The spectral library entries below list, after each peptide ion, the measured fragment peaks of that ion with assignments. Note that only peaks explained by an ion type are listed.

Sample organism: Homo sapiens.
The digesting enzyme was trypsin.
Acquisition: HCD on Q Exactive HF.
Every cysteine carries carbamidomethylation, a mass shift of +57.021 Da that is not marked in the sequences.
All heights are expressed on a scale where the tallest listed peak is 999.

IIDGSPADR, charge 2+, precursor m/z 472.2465
112.087 92 imm. R-NH3
158.092 90 y1-NH3+
175.119 829 y1+
199.181 620 a2+
227.175 119 b2+
458.237 134 y4+
602.291 388 y6+
717.317 999 y7+
830.403 165 y8+
ID confidence: very strong, 99%

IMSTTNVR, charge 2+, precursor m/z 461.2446
104.053 94 imm. M
175.119 154 y1+
217.137 606 a2+
245.132 97 b2+
274.186 47 y2+
489.278 59 y4+
590.330 106 y5+
677.358 999 y6+
790.383 56 y7-H2O+
808.399 367 y7+
ID confidence: very strong, 99%